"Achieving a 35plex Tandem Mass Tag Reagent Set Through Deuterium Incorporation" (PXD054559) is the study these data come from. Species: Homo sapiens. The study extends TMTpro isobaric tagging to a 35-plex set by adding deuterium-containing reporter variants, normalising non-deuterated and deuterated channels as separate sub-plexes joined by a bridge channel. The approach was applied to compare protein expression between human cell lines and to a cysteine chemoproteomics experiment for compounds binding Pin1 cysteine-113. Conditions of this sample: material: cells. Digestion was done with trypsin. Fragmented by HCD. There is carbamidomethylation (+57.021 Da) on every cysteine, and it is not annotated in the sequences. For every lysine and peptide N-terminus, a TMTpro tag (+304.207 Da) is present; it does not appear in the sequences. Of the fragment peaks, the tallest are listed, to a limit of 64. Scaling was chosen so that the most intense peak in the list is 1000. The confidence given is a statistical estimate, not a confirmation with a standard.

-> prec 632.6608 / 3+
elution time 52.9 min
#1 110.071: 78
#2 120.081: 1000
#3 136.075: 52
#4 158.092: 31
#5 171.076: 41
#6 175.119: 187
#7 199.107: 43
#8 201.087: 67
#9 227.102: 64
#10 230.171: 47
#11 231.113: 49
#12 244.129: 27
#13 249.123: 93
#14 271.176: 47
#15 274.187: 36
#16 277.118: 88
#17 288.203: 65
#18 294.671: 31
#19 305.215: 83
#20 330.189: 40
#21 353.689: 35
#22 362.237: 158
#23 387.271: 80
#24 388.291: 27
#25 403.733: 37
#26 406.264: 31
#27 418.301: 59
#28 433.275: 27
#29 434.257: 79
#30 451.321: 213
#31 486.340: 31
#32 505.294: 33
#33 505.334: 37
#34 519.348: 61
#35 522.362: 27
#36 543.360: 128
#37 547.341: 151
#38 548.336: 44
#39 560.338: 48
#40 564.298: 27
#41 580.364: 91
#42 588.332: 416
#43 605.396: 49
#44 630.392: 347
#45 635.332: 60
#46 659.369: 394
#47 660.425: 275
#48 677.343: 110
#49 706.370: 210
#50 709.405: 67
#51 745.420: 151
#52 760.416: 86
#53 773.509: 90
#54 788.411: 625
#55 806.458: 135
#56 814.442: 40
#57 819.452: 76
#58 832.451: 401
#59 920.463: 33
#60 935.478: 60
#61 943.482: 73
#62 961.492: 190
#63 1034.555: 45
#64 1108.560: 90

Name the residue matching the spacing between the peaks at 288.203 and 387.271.
That is a gap of 99.068, so it matches valine (V) (residue mass 99.068).

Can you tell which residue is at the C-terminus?
Arginine (R)

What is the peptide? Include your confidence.
GPEAEFESDSGVVLR
Probability: 99%
Could also be: none found

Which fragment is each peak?
y1 +R	175.119
y2 +L	288.203
y3 +V	387.271
y4 +V	486.340
y5 +G	543.360
y6 +S	630.392
y7 +D	745.420
y8 +S	832.451
y9 +E	961.492
y10 +F	1108.560
b1 +G	362.237
b3 +PE	588.332
b4 +A	659.369
b5 +E	788.411
b6 +F	935.478
y1-NH3	158.092
y2-NH3	271.176
y8-H2O	814.442
y9-H2O	943.482
a3	560.338
a5	760.416
internal PE-CO	199.107
internal EA	201.087
internal PE	227.102
internal SGV	244.129
internal EF-CO	249.123
internal EF	277.118
imm F	120.081
intact tag	305.215

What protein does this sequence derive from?
SRR1-like protein (SRRD, Q9UH36), residues 50 to 64.